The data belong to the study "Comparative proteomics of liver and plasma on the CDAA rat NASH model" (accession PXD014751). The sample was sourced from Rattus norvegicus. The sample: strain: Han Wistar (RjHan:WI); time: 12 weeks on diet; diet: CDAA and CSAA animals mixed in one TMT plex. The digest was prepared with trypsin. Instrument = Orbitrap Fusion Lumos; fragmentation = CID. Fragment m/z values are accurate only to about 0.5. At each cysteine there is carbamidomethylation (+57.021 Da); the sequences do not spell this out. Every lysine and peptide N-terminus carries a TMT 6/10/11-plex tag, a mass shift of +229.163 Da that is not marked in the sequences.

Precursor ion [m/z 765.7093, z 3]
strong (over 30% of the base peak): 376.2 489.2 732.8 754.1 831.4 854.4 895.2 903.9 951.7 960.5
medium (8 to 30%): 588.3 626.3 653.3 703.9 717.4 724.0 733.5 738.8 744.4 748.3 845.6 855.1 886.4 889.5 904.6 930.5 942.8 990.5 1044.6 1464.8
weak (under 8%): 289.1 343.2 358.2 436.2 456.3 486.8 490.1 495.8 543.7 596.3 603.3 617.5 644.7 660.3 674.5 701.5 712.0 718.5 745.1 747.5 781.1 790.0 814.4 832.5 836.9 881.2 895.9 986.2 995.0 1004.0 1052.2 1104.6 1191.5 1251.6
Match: QTGSGTQTNM[+15.9949]NVNEVISNR (firm, 99%)
PTMs: oxidation on M10; Monoisotopic mass: 2294.1124 Da; Precursor error: -2.7 ppm; Matched intensity: 77%; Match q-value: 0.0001; Organism: Rattus norvegicus; Observed mass: 2294.106 Da; Termini: one end was not made by the enzyme; Order taken from the database: Q1-S4, T6-Q7, N18-R19
Labelled peaks:
| m/z | ion |
|---|---|
| 289.1 | y2 |
| 376.2 | y3 |
| 489.2 | y4 |
| 490.1 | y4 M+1 |
| 588.3 | y5 |
| 596.3 | y10 2+ |
| 603.3 | b4 |
| 626.3 | b10 2+ |
| 653.3 | y11 2+ |
| 660.3 | b5 |
| 674.5 | b11-H2O 2+ |
| 703.9 | y12 2+ |
| 717.4 | y6 |
| 718.5 | y6 M+1 |
| 724.0 | b12-H2O 2+ |
| 732.8 | b12 2+ |
| 744.4 | b6-NH3 |
| 790.0 | b13 2+ |
| 814.4 | y7-NH3 |
| 831.4 | y7 |
| 832.5 | y7 M+1 |
| 845.6 | b14-H2O 2+ |
| 854.4 | b14 2+ |
| 889.5 | b7 |
| 895.2 | b15-H2O 2+ |
| 903.9 | b15 2+ |
| 930.5 | y8 |
| 951.7 | b16-H2O 2+ |
| 960.5 | b16 2+ |
| 990.5 | b8 |
| 995.0 | b17-H2O 2+ |
| 1004.0 | b17 2+ |
| 1044.6 | y9 |
| 1052.2 | b18-H2O 2+ |
| 1104.6 | b9 |
| 1191.5 | y10 |
| 1251.6 | b10 |
| 1464.8 | b12 |